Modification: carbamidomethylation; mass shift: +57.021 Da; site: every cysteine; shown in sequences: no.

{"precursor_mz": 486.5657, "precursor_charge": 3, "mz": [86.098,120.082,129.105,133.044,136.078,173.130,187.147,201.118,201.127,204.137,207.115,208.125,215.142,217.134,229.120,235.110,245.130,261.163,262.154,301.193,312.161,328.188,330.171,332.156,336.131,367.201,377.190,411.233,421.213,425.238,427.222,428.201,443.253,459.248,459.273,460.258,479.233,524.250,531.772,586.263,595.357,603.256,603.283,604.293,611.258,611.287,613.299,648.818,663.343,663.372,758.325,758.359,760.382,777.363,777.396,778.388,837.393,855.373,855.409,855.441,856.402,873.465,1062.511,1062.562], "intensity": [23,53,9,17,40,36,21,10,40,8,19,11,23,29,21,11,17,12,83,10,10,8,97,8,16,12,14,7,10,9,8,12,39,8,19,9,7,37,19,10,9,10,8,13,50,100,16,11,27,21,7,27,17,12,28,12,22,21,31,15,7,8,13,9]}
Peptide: TVEICPFSFDSR - confident, 99%
Mods: only the fixed ones
Calculated monoisotopic mass: 1456.6657 Da
Explained intensity: 53%
Protein match: Targeting protein for Xklp2 (TPX2, Q9ULW0)
Location: 532-543
Observed mass: 1456.675 Da
Residues whose order the peaks leave open: T1-V2, F9-D10, S11-R12
Annotation:
262.154	y2+
524.250	y4+
611.287	y5+
758.359	y6+
855.409	y7+
428.201	y7++
201.127	b2+
330.171	b3+
443.253	b4+
603.283	b5+
245.130	y2-NH3+
837.393	y7-H2O+
312.161	b3-H2O+
425.238	b4-H2O+
173.130	a2+
207.115	int(FS-CO)
229.120	int(VE)
235.110	int(FS)
479.233	int(PFSF)
86.098	Imm-L/I
120.082	Imm-F
133.044	Imm-C(cam)

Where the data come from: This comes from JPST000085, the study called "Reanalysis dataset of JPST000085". Source organism: Homo sapiens. The sample: strain: 585A1 induced pluripotent stem cell line; material: cells. The enzyme used for digestion was trypsin. Run on TripleTOF 5600.